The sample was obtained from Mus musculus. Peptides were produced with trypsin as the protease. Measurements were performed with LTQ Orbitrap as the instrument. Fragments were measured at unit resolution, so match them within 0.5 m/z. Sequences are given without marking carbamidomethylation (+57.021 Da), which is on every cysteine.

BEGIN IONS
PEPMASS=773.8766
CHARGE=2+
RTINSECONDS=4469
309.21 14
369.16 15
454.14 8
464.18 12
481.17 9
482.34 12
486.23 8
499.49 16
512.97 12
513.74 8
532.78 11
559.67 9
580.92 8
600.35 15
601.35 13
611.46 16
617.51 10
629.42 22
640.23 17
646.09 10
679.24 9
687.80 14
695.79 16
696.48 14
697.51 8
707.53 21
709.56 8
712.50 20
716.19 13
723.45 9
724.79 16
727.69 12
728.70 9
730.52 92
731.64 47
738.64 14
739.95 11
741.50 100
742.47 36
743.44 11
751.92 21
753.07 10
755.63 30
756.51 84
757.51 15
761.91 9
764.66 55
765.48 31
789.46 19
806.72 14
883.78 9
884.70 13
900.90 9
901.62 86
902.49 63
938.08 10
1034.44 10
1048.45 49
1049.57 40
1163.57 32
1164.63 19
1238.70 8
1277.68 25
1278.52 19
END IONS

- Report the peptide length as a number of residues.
  Number of residues: 14.

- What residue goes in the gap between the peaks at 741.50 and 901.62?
  Between the peaks lies a gap of 160.12, matching cysteine (C) with carbamidomethylation, for which the residue mass is 160.03.

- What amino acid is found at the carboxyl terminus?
  That is lysine (K).

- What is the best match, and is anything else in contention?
  1. VGINDFCPMGFGVK[Label:13C(6)] | high

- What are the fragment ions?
  741.50,y7
901.62,y8
902.49,y8 13C
764.66,parent-18^2+
1048.45,y9
1049.57,y9 13C
742.47,y7 13C
1163.57,y10
1277.68,y11
629.42,b6-17
1164.63,y10 13C
789.46,b7-17
1278.52,y11 13C
309.21,y3
482.34,b5-17
1034.44,b9
1238.70,b11